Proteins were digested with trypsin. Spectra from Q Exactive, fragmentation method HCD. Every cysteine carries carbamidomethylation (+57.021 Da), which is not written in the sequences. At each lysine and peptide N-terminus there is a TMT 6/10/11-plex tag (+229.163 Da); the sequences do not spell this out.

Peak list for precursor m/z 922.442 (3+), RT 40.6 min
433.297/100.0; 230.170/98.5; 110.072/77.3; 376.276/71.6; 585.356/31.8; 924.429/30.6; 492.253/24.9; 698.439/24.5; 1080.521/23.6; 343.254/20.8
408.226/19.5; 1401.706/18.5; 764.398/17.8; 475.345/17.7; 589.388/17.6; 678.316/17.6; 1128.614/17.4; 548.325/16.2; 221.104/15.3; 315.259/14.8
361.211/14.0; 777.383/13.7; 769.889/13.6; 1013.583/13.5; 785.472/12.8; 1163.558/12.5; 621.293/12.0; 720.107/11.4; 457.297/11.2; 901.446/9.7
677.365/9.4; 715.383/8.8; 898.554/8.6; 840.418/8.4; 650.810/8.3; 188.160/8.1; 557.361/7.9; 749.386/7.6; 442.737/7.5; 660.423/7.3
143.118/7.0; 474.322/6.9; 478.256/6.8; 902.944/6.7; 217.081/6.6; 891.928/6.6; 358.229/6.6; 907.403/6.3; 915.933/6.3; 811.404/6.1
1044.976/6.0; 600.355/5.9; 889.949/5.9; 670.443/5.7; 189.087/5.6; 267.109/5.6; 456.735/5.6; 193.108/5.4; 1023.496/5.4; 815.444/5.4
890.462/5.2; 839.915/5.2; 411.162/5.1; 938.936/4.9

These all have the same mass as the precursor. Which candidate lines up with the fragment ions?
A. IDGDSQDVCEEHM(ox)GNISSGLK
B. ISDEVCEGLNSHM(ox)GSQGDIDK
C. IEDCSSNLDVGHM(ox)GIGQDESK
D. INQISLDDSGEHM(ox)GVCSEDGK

Option D.

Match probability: 0.99
Peak identities:
mz,ion
110.072,immonium H
189.087,int. SE-CO
217.081,int. SE
230.170,tag ion
267.109,int. EH
315.259,a1+
343.254,b1+
376.276,y1+
411.162,int. SGEH
433.297,y2+
457.297,b2+
548.325,y3+
557.361,a3+
585.356,b3+
670.443,a4+
677.365,y4+
698.439,b4+
764.398,y5+
769.889,b12++
785.472,b5+
898.554,b6+
907.403,y6-NH3+
924.429,y6+
1013.583,b7+
1023.496,y7+
1044.976,b17++
1080.521,y8+
1128.614,b8+
1163.558,y9-CH4SO+
1401.706,b11+